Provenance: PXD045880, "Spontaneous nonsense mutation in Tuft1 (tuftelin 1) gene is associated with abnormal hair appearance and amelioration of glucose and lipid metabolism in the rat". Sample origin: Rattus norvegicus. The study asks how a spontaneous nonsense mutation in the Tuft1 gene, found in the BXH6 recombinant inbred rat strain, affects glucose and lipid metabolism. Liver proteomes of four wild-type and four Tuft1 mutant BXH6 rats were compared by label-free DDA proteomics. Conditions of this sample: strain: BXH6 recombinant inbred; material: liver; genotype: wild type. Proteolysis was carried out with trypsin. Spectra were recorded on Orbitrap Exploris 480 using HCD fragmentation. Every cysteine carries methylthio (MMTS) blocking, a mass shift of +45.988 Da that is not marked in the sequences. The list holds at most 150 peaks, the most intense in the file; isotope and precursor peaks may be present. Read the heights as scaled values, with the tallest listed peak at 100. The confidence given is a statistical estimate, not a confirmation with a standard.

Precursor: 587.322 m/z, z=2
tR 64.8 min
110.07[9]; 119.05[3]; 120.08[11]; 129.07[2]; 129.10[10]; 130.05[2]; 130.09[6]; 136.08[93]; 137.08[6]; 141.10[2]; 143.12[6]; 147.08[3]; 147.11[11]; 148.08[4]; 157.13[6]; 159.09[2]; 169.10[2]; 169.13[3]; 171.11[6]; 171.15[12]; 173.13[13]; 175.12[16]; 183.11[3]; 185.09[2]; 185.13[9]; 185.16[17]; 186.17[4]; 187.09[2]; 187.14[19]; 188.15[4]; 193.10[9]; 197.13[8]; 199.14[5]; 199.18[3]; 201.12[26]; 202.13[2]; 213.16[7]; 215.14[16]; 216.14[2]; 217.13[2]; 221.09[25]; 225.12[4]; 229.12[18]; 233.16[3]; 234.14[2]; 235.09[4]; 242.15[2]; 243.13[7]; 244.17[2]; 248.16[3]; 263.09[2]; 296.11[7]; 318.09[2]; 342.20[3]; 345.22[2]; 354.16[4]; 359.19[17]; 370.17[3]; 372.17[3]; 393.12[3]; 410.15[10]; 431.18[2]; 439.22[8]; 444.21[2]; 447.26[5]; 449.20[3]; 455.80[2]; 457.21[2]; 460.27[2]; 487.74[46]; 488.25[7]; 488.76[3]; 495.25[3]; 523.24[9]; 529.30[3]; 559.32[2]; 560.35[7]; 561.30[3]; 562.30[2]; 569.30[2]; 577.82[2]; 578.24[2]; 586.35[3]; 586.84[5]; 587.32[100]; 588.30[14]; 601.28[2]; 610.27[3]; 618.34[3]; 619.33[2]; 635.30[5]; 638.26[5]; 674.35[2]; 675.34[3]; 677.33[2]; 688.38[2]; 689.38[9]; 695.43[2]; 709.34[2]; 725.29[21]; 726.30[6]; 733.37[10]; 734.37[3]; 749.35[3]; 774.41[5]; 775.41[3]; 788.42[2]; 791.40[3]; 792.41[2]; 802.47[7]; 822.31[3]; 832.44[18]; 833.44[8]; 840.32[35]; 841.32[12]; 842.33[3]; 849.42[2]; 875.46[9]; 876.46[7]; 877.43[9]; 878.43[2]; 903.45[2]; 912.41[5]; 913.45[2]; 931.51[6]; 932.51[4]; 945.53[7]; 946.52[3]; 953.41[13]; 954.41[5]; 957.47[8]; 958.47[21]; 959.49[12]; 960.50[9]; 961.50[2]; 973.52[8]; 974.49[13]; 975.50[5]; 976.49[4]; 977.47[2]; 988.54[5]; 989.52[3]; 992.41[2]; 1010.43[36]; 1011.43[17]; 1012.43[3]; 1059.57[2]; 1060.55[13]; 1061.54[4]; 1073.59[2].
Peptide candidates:
1. ELELELAQTK (90%)
Calculated mass: 1172.6289 Da | Share of listed intensity explained: 10% | From protein: RAB GTPase activating protein 1 (Rabgap1, D3ZX42)
Peak labels:
y1-18: 129.10
y1-17: 130.09
y1: 147.11
a2: 215.14
b2-18: 225.12
b2: 243.13
y2: 248.16
b3-18: 354.16
y3-17: 359.19
b3: 372.17
y4: 447.26
y5: 560.35
y6: 689.38
y7: 802.47
y8: 931.51
y8+i: 932.51